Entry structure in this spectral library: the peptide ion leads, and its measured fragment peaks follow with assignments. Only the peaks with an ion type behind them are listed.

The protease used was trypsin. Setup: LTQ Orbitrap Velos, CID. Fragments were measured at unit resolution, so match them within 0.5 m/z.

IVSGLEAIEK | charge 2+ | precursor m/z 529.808
185.10=0.090 <a2>|213.07=0.119 <b2>|300.20=0.021 <b3>|423.80=0.032 <y8 2+>|460.32=0.020 <y4>|470.28=0.036 <b5>|520.84=0.410 <p-H2O 2+>|589.36=0.063 <y5>|599.38=0.018 <b6>|702.53=0.022 <y6>|
759.46=0.073 <y7>|783.53=0.014 <b8>|846.52=1.000 <y8>|847.62=0.028 <y8 iso1>|912.53=0.020 <b9>|945.56=0.026 <y9>
ID confidence: 0.99

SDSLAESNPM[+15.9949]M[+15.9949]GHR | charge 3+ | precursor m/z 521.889
202.93=0.048 <b2>|272.08=0.028 <b3-H2O>|290.09=0.032 <b3>|375.21=0.022 <a4>|380.85=0.031 <y6 2+>|385.15=0.113 <b4-H2O>|386.25=0.015 <b4-H2O iso1>|403.15=0.031 <b4>|437.88=0.042 <y7 2+>|448.73=0.482 <y12-H2O 3+>|
474.26=0.029 <b5>|481.35=0.138 <y8 2+>|545.87=0.310 <y9 2+>|581.46=1.000 <y10 2+>|603.33=0.024 <b6>|638.00=0.231 <y11 2+>|681.56=0.688 <y12 2+>|739.11=0.021 <y13 2+>
ID confidence: 0.99

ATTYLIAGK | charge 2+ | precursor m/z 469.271
374.26=0.198 <y7-H2O 2+>|383.24=0.114 <y7 2+>|460.23=1.000 <p-H2O 2+>|550.28=0.087 <b5>|664.44=0.155 <y6>|665.36=0.057 <y6 iso1>|765.49=0.536 <y7>
ID confidence: 0.99

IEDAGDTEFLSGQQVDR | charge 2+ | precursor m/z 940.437
290.16=0.029 <y2>|358.29=0.027 <b3>|389.21=0.036 <y3>|517.29=0.134 <y4>|601.33=0.070 <b6>|645.49=0.062 <y5>|702.41=0.544 <y6 or b7>|761.93=0.031 <y14 2+>|772.46=0.051 <y7-NH3>|789.46=1.000 <y7>|
790.46=0.223 <y7 iso1>|810.70=0.082 <y15-H2O 2+>|813.41=0.066 <b8-H2O>|819.56=0.119 <y15 2+>|831.43=0.217 <b8>|832.52=0.039 <b8 iso1>|883.94=0.047 <y16 2+>|884.58=0.029 <y8-H2O>|902.56=0.455 <y8>|903.56=0.130 <y8 iso1>|
960.47=0.094 <b9-H2O>|978.44=0.168 <b9>|979.44=0.038 <b9 iso1>|1049.61=0.491 <y9>|1050.62=0.168 <y9 iso1>|1073.50=0.128 <b10-H2O>|1074.48=0.060 <b10-H2O iso1>|1091.58=0.234 <b10>|1092.62=0.087 <b10 iso1>|1160.54=0.092 <b11-H2O>|
1178.66=0.299 <y10>|1179.72=0.119 <y10 iso1>|1279.71=0.196 <y11>|1280.77=0.075 <y11 iso1>|1345.69=0.035 <b13-H2O>|1363.64=0.092 <b13>|1364.64=0.037 <b13 iso1>|1394.82=0.069 <y12>|1395.85=0.049 <y12 iso1>|1451.79=0.171 <y13>|
1452.80=0.086 <y13 iso1>|1491.80=0.054 <b14>|1590.84=0.073 <b15>|1591.86=0.048 <b15 iso1>|1637.88=0.038 <y15>|1705.92=0.051 <b16>|1706.78=0.028 <b16 iso1>
ID confidence: 0.99

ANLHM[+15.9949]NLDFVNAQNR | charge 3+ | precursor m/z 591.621
289.20=0.034 <y2>|301.72=0.053 <y5 2+>|351.34=0.057 <y6 2+>|400.28=0.030 <y3-NH3>|405.89=0.053 <b7 2+>|417.31=0.189 <y3>|424.96=0.166 <y7 2+>|463.36=0.316 <b8 2+>|482.46=0.028 <y8 2+>|488.32=0.227 <y4>|
536.96=0.542 <b9 2+>|577.59=0.557 <b10-H2O 2+>|585.38=0.107 <y5-NH3>|602.38=1.000 <y5>|603.37=0.269 <y5 iso1>|634.56=0.088 <b11-H2O 2+>|643.49=0.263 <b11 2+>|679.03=0.410 <b12 2+>|684.42=0.070 <y6-NH3>|701.48=0.256 <y6>|
702.50=0.057 <y6 iso1>|743.11=0.067 <b13 2+>|794.64=0.041 <y13 2+>|800.16=0.058 <b14 2+>|810.48=0.064 <b7>|811.54=0.030 <b7 iso1>|831.46=0.041 <y7-NH3>|848.53=0.113 <y7>|849.43=0.039 <y7 iso1>|925.51=0.198 <b8>|
926.52=0.078 <b8 iso1>|946.52=0.039 <y8-NH3>|963.58=0.102 <y8>|964.56=0.030 <y8 iso1>|1072.61=0.136 <b9>|1073.58=0.052 <b9 iso1>|1171.68=0.061 <b10>
ID confidence: 0.99